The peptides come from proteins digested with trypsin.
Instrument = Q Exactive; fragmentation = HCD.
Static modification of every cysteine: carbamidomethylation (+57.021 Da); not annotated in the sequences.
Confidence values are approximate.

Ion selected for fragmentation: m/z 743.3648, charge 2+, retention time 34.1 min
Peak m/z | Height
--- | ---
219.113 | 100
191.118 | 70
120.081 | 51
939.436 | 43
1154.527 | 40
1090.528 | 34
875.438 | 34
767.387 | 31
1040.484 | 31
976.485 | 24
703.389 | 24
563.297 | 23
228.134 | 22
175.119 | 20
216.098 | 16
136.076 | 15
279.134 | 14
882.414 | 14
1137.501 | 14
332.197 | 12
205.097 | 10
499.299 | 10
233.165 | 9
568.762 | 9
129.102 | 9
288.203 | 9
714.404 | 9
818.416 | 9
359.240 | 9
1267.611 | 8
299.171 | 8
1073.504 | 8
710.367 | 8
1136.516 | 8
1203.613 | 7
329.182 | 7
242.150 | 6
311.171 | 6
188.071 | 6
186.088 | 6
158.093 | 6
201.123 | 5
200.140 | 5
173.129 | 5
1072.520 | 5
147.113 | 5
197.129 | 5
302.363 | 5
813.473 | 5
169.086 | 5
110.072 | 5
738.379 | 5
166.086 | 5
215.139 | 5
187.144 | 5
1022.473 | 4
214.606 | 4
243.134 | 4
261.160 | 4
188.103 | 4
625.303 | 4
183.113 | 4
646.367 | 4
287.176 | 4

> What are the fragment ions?
120.081 Imm-F, 158.093 y1-NH3, 175.119 y1, 188.103 internal NT-CO, 191.118 a2, 200.140 internal IN-CO, 205.097 internal GF, 216.098 internal NT, 219.113 b2, 228.134 internal IN, 233.165 internal FI-CO, 261.160 internal FI, 288.203 y2, 311.171 internal INT-H2O, 329.182 internal INT, 332.197 b3, 359.240 y3, 499.299 y5-CH4SO, 563.297 y5, 568.762 y11-H2O++, 625.303 y12-H2O++, 646.367 y6-CH4SO, 703.389 y7-CH4SO, 710.367 y6, 767.387 y7, 818.416 y8-CH4SO, 875.438 y9-CH4SO, 882.414 y8, 939.436 y9, 976.485 y10-CH4SO, 1022.473 y10-H2O, 1040.484 y10, 1090.528 y11-CH4SO, 1136.516 y11-H2O, 1137.501 y11-NH3, 1154.527 y11, 1203.613 y12-CH4SO, 1267.611 y12

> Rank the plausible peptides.
AFINTGDGFGM(ox)ALR (very strong)

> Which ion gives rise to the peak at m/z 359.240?
What appears at m/z 359.240 is y3, namely the last 3 residues (ALR), charge 1+.

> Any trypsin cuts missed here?
Zero missed sites.

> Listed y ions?
y1, y2, y3, y5, y6, y7, y8, y9, y10, y11 and y12.